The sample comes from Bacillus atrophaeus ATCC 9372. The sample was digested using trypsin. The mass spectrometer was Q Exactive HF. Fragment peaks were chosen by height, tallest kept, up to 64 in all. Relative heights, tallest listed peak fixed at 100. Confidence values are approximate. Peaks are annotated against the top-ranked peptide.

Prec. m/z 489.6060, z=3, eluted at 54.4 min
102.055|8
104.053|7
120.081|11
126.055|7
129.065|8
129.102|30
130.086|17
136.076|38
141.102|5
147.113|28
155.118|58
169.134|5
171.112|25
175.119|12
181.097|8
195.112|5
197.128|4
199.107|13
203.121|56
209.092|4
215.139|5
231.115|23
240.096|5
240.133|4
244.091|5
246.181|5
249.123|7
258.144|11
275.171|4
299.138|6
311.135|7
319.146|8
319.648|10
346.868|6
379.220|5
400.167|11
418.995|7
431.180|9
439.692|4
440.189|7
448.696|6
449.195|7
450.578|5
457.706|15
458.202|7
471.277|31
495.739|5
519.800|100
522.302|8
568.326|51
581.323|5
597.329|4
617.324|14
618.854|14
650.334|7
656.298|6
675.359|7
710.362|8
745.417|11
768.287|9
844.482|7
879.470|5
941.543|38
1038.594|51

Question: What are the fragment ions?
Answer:
ion	m/z
y9^2	519.800
a2	203.121
y9	1038.594
y10^2	568.326
y8	941.543
y8^2	471.277
int(TP-CO)	171.112
b2	231.115
y11^2	618.854
y5	617.324
int(TP)	199.107
y1	175.119
int(KE)	258.144
y6	745.417
int(TP-H2O)	181.097
immonium E	102.055
y12-H2O^2	675.359
y7	844.482
immonium M	104.053
y10^3	379.220
int(PV-CO)	169.134
int(PP)	195.112
int(PV)	197.128
int(KE-H2O)	240.133

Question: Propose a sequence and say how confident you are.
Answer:
  VMTPPPVKEEALR (0.99)